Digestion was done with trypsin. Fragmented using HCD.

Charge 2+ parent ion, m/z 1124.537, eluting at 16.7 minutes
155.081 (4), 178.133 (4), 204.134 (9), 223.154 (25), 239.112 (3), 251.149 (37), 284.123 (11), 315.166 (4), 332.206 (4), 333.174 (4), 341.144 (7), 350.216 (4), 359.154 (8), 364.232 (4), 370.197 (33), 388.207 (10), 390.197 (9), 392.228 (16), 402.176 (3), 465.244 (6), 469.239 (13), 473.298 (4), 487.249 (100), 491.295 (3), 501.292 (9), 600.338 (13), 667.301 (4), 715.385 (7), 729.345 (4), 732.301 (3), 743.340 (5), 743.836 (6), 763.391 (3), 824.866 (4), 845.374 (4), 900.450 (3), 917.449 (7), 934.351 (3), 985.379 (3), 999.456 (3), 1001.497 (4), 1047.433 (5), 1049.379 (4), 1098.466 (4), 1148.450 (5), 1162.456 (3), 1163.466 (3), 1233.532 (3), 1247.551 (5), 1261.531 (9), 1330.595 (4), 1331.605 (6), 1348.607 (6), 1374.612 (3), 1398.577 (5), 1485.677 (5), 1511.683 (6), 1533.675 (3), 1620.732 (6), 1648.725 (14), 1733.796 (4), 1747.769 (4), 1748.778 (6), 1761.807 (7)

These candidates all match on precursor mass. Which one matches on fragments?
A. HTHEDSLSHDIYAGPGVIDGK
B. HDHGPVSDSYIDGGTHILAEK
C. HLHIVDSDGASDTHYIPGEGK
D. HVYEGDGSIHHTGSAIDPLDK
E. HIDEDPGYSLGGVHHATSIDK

Candidate C: HLHIVDSDGASDTHYIPGEGK.

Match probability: 98%
Identified fragments:
* 204.134 = y2
* 333.174 = y3
* 390.197 = y4
* 487.249 = y5
* 600.338 = y6
* 763.391 = y7
* 900.450 = y8
* 1001.497 = y9
* 1331.605 = y13
* 1533.675 = y15
* 1747.769 = y17
* 999.456 = y19++
* 251.149 = b2
* 388.207 = b3
* 501.292 = b4
* 715.385 = b6
* 917.449 = b8
* 1247.551 = b12
* 1348.607 = b13
* 1485.677 = b14
* 743.340 = b14++
* 1648.725 = b15
* 824.866 = b15++
* 1761.807 = b16
* 315.166 = y3-H2O
* 469.239 = y5-H2O
* 370.197 = b3-H2O
* 1330.595 = b13-H2O
* 223.154 = a2
* 473.298 = a4
* 1620.732 = a15
* 155.081 = int. PG
* 239.112 = int. TH
* 284.123 = int. PGE
* 341.144 = int. PGEG
* 350.216 = int. HIV
* 364.232 = int. LHI
* 402.176 = int. THY
* 465.244 = int. HIVD
* 743.836 = b14++ iso1
* 1748.778 = y17 iso1